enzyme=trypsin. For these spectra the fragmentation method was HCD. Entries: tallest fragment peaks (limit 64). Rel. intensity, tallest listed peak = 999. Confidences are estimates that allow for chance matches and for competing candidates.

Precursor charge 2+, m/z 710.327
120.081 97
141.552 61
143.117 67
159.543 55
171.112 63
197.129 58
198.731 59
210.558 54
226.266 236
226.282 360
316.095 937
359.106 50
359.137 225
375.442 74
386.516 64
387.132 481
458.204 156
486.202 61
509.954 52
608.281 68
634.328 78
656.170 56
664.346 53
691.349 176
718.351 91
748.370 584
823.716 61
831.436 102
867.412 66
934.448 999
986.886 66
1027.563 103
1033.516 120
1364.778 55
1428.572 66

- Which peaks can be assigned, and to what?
  y5	634.33
y6 +G	691.35
y7 +G	748.37
y8 +W	934.45
y9 +V	1033.52
b3 +[Gln->pyro-Glu]-QGM[Oxidation]	316.10
b4 +A	387.13
b5 +V	486.20
b6-CH4SO	608.28
a4	359.14
a5	458.20
internal AV-CO	143.12
internal AV	171.11
immonium F	120.08

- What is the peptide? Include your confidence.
  [Gln->pyro-Glu]-QGM[Oxidation]AVWGGPNFTR
Est. probability: 99%

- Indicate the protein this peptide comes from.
  Eukaryotic translation initiation factor 3 subunit B (CHLRE_03g190100v5, A8IRV6, Chlamydomonas reinhardtii), residues 241 to 253.

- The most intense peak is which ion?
  The peak at m/z 934.448 is the ion y8, which here means the last 8 residues (WGGPNFTR), charge 1+.

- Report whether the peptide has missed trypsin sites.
  The peptide contains none.

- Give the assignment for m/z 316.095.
  m/z 316.095 is due to b3, that is, the first 3 residues (QGM), charge 1+.